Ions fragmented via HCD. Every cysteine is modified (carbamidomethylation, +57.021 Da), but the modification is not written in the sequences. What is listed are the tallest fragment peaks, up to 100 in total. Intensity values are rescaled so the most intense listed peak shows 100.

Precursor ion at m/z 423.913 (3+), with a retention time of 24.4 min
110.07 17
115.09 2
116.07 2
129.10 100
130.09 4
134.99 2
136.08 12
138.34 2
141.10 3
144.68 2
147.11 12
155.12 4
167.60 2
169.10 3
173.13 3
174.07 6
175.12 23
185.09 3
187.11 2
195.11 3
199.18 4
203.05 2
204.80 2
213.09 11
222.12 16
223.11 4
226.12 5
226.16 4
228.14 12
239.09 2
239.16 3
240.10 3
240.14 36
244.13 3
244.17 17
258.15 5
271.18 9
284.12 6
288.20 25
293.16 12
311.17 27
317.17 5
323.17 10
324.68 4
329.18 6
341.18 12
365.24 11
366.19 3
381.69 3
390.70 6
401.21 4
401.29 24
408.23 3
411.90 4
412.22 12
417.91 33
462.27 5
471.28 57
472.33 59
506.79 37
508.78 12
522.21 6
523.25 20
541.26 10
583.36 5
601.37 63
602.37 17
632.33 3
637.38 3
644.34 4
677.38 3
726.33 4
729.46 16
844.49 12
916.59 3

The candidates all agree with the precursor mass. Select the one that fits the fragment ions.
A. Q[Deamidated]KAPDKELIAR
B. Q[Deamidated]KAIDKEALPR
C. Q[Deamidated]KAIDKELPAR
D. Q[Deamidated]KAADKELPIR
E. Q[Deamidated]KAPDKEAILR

Q[Deamidated]KAPDKEAILR, labeled E. Count the b and y ions that match: 11 for A, 5 for B, 5 for C, 6 for D and 13 for E.

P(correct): 99%
Annotated peaks:
ion	m/z
internal AP-CO	141.10
internal AP	169.10
y1	175.12
internal PD-CO	185.09
internal PD	213.09
b2-H2O	240.14
internal DK	244.13
b2	258.15
y2-NH3	271.18
internal APD	284.12
y2	288.20
b3-H2O	311.17
b3	329.18
internal PDK	341.18
y6 2+	365.24
b7-H2O 2+	390.70
y3	401.29
b4-H2O	408.23
precursor-H2O 3+	417.91
y8-H2O 2+	462.27
y8 2+	471.28
y4	472.33
y9 2+	506.79
b5-H2O	523.25
b5	541.26
y5-H2O	583.36
y5	601.37
y6	729.46
y7	844.49